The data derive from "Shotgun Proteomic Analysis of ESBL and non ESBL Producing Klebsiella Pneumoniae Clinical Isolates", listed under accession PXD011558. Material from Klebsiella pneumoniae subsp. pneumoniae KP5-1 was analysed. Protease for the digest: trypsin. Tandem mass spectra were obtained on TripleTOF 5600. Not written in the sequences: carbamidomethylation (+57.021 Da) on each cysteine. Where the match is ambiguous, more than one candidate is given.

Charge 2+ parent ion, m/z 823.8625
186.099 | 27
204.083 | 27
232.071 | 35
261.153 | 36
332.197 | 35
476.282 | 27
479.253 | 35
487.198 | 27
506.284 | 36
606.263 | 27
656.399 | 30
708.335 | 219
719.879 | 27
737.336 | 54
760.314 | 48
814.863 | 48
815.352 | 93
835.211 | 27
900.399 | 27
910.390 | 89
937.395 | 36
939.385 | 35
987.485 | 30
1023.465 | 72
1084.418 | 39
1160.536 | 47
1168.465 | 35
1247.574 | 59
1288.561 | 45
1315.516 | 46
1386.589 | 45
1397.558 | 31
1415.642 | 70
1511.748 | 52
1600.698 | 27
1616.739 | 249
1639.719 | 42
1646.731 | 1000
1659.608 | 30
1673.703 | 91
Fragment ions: 261.153 y2 +NK | 332.197 y3 +A | 479.253 y4 +F | 708.335 y6 +ND | 910.390 y8 +SD | 1023.465 y9 +L | 1160.536 y10 +H | 1247.574 y11 +S | 1415.642 y13 +PA | 232.071 b2 +CA | 487.198 b5 +PAS | 737.336 b7 +HL | 939.385 b9 +SD | 1168.465 b11 +ND | 1315.516 b12 +F | 1386.589 b13 +A | 606.263 b6-H2O | 204.083 a2 | 814.863 parent-H2O++ | 815.352 parent-NH3++ | 1646.731 parent
Plausible peptides: {"CAPASHLSDNDFANK": "almost certain"}
Modifications: only the fixed ones | Elemental formula: C68H103N21O25S | Monoisotopic mass: 1645.7155 Da | Intensity explained: 70% | Backbone bonds with an ion: 9 of 14 | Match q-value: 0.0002 | Measured neutral mass: 1645.710 Da | Residues whose order the peaks leave open: C1-A2, P3-A4, S8-D9, N10-D11, N14-K15